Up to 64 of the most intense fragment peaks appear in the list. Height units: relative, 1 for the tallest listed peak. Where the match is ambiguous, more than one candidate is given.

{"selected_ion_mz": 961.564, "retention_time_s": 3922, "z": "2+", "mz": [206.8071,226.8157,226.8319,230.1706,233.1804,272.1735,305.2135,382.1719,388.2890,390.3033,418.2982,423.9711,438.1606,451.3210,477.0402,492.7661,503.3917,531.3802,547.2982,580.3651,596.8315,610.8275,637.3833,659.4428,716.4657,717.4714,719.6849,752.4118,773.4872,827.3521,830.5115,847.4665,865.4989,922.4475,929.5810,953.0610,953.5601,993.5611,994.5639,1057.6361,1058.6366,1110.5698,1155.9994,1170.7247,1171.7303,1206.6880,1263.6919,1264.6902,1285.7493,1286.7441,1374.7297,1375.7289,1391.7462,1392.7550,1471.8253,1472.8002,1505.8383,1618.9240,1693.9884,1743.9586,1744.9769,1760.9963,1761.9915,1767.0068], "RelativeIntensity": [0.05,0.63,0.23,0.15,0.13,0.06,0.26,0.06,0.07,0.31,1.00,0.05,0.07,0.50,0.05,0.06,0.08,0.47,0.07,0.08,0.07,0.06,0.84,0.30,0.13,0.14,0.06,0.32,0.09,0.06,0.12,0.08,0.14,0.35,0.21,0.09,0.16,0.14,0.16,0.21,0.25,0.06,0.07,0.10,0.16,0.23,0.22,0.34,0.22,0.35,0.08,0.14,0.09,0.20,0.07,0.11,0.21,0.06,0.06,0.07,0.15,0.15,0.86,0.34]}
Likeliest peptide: [TMTpro]-LIQGGGVQIDGEK[TMTpro] - 99%
Mods: a TMTpro tag on the N-terminus and a TMTpro tag on K13; Chemical formula: C72[13C]14H146N18[15N]4O26; Backbone bonds with an ion: 12 of 12; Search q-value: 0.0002; Species: Bdellovibrio bacteriovorus; Order taken from the database: none
Matched peaks:
  305.2135 cleaved tag
  390.3033 a1+
  418.2982 b1+
  451.3210 y1+
  503.3917 a2+
  531.3802 b2+
  580.3651 y2+
  637.3833 y3+
  659.4428 b3+
  716.4657 b4+
  752.4118 y4+
  773.4872 b5+
  830.5115 b6+
  865.4989 y5+
  929.5810 b7+
  953.0610 parent-NH3++
  953.5601 parent-NH3++ isotope
  993.5611 y6+
  994.5639 y6+ isotope
  1057.6361 b8+
  1058.6366 b8+ isotope
  1170.7247 b9+
  1206.6880 y9+
  1263.6919 y10+
  1264.6902 y10+ isotope
  1285.7493 b10+
  1374.7297 y11-NH3+
  1391.7462 y11+
  1471.8253 b12+

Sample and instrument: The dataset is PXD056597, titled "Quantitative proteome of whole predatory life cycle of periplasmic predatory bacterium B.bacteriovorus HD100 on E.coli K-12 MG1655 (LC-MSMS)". The specimen is from Bdellovibrio bacteriovorus HD100. The sample: strain: HD100 and K-12 MG1655; material: cell pellet; genotype: wild type; medium: Ca/HEPES buffer. The digesting enzyme was trypsin. Recorded on Orbitrap Fusion Lumos.